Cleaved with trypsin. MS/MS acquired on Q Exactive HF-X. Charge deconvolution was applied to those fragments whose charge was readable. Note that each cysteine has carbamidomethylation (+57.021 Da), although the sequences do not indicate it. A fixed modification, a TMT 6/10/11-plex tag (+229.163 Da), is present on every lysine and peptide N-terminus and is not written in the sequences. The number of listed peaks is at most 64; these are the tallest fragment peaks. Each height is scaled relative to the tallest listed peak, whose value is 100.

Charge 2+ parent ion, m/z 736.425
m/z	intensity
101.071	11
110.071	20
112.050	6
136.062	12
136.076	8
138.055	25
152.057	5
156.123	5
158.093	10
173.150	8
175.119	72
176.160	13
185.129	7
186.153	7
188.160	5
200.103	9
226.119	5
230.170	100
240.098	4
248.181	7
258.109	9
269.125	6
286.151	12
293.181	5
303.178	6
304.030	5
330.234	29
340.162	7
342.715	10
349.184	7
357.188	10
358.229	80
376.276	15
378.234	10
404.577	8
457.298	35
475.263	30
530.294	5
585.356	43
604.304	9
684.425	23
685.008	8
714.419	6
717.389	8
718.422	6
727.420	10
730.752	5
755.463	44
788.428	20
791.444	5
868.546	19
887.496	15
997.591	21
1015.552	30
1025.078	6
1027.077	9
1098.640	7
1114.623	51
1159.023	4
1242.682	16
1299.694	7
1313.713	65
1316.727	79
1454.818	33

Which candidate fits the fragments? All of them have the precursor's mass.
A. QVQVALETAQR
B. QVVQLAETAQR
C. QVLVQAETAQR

QVQVALETAQR, listed as A. Ion matches (b and y): 17 for A, 13 for B and 11 for C.

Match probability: 99%
Identified fragments: imm. Q = 101.071; y1-17 = 158.093; y1 = 175.119; int AL = 185.129; int AQ = 200.103; cleaved tag = 230.170; y2-17 = 286.151; y2 = 303.178; a1 = 330.234; y3-17 = 357.188; b1 = 358.229; b2 = 457.298; y4 = 475.263; b3 = 585.356; y5 = 604.304; b4 = 684.425; y6 = 717.389; prec-18^2 = 727.420; b5 = 755.463; y7 = 788.428; b6 = 868.546; y8 = 887.496; b7 = 997.591; y9 = 1015.552; b8 = 1098.640; y10 = 1114.623